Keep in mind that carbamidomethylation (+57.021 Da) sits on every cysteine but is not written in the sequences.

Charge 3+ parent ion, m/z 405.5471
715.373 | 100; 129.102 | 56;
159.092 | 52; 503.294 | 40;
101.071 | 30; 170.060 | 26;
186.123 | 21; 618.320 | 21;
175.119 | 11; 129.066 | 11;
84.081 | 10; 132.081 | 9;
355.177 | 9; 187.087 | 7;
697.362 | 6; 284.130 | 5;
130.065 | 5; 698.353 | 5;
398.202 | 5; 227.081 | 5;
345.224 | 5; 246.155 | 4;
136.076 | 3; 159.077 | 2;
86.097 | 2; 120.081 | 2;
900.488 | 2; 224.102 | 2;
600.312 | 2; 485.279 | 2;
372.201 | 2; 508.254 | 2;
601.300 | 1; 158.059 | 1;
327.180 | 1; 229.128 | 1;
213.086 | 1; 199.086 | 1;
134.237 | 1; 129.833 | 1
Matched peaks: y(1) +R = 175.119; y(2) +A = 246.155; y(3) +V = 345.224; y(5) +GT = 503.294; y(6) +N[+0.9840] = 618.320; y(7) +P = 715.373; y(9) +GK = 900.488; b(2) +GA = 129.066; y(2)-NH3 = 229.128; y(5)-H2O = 485.279; y(6)-H2O = 600.312; y(6)-NH3 = 601.300; y(7)-H2O = 697.362; y(7)-NH3 = 698.353; a(2) = 101.071; internal-GT = 159.077; internal-GK = 186.123; internal-PN[+0.9840] = 213.086; internal-WGK = 372.201; internal-GKPN[+0.9840] = 398.202; Imm-K-NH3 = 84.081; Imm-W = 159.092
Shortlist:
  GAWGKPN[+0.9840]GTVAR, probability 99%
PTMs: deamidation on N7
Formula: C53H83N17O16
Monoisotopic mass: 1213.6204 Da
Precursor error: -0.7 ppm
Share of listed intensity explained: 71%
Cleavages seen: 8 of 11
Residues the ladder does not order: G1-A2, G4-K5, G8-T9

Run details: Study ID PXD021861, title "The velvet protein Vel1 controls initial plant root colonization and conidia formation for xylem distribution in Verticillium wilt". The origin of the sample is Verticillium dahliae JR2. Sample conditions: strain: JR2; material: mycelium; medium: potato dextrose medium; time: 72 h growth; extract: GFP-Trap affinity pull-down. Cleaved with trypsin. MS/MS acquired on Q Exactive HF. Where isotope peaks gave a fragment's charge, it was converted to its singly charged m/z.